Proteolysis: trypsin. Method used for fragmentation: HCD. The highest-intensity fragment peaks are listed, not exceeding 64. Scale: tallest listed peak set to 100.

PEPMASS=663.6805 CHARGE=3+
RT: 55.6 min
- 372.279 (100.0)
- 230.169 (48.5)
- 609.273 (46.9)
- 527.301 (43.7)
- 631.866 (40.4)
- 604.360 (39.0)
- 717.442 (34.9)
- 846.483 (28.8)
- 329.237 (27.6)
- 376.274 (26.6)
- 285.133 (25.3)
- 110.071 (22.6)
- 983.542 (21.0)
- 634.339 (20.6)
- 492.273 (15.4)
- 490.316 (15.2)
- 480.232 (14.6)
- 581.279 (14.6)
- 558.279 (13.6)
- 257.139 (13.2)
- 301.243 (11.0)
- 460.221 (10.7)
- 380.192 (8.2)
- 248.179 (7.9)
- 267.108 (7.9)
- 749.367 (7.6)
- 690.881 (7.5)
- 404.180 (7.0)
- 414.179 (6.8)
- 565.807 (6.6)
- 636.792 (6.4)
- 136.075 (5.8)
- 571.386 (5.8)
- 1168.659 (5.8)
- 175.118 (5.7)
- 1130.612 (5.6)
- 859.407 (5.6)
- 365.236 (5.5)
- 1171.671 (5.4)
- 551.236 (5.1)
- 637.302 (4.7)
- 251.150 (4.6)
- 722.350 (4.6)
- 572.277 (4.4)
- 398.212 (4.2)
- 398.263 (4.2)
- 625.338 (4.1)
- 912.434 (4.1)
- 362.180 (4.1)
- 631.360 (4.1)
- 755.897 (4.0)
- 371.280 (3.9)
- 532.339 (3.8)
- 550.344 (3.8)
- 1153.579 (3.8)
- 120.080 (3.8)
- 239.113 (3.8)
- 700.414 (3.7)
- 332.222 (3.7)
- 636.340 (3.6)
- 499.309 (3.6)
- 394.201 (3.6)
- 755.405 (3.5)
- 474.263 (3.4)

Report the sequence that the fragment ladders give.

Neutral mass 1988.020 Da (precursor m/z 663.6805, 3+).

y-ion ladder, read starting at the C-terminus, from H2O plus a proton (19.018):
y1 376.274: +357.256 = K(+229.16)
y2 490.316: +114.042 = N
y3 604.360: +114.044 = N
y4 717.442: +113.082 = L/I
y5 846.483: +129.041 = E
y6 983.542: +137.059 = H
y7 1130.612: +147.070 = F
Intact peptide (MH+) less the final y ion: 858.41 = residues left unassigned

We read the b series from the N-terminus, starting from a proton (1.007):
b1 329.237: +328.230 = V with the terminal +229.16
b2 480.232: +150.995 = C(+47.98)
b3 609.273: +129.041 = E
b4 722.350: +113.077 = L/I
b5 859.407: +137.057 = H

The peptide assignment is (+229.16)-VC(+47.98)EIHFHEINNK(+229.16), for which the calculated mass is 1988.019 Da. The steps do not tell L from I, so the letters chosen there are not shown by the ladders.

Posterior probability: 0.90
Annotation:
- imm H, 110.07
- imm F, 120.08
- whole tag, 230.17
- internal HE-CO, 239.11
- internal IH, 251.15
- internal HF-CO, 257.14
- internal HE, 267.11
- internal HF, 285.13
- a1, 301.24
- b1, 329.24
- internal EIH-H2O, 362.18
- y1, 376.27
- internal EIH, 380.19
- b2, 480.23
- y2, 490.32
- y6++, 492.27
- internal HFHE, 551.24
- y7++, 565.81
- b7++, 572.28
- a3, 581.28
- y3, 604.36
- b3, 609.27
- y8-H2O++, 625.34
- y8++, 634.34
- b8++, 636.79
- y9++, 690.88
- y4-NH3, 700.41
- y4, 717.44
- b4, 722.35
- y10++, 755.41
- y5, 846.48
- b5, 859.41
- y6, 983.54
- y7, 1130.61